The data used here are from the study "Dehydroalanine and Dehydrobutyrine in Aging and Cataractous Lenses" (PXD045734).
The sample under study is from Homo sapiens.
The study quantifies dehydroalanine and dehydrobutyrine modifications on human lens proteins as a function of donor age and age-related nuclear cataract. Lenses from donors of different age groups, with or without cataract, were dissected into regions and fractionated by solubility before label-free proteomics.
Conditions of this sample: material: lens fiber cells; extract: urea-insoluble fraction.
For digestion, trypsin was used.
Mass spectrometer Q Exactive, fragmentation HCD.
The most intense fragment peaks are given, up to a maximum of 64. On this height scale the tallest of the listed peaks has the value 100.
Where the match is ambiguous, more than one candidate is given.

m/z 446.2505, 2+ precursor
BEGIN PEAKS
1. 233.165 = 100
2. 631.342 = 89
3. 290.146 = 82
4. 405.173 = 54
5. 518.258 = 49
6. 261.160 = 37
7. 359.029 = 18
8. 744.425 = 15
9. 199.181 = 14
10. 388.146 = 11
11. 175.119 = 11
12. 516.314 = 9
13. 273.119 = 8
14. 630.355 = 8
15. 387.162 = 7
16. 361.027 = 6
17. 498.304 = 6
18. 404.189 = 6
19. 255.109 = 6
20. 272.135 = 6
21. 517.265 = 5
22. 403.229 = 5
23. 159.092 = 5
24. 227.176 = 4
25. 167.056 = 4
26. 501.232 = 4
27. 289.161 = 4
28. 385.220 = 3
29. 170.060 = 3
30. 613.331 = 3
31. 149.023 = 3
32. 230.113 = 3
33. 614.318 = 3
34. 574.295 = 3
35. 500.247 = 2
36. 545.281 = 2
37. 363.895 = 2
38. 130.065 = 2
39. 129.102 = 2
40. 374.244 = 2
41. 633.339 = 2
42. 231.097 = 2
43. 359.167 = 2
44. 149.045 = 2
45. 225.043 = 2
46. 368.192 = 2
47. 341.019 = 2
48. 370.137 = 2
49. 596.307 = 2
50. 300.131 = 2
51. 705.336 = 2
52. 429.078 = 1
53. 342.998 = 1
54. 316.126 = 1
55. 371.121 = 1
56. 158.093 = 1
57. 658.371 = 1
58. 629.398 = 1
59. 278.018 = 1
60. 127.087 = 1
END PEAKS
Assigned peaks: y2 +NK 261.16 | y3 +L 374.24 | y6 +QEL 744.43 | b3 +FQE 405.17 | b4 +L 518.26 | b5 +L 631.34 | y1-18 129.10 | b3-18 387.16 | b3-17 388.15 | b4-18 500.25 | b4-17 501.23 | b5-18 613.33 | b5-17 614.32 | int LL-28 199.18 | int LL 227.18
Likeliest peptide: FQELLNK, probability 55% / another sequence or form, probability 45%
Precursor neutral mass: 890.486 Da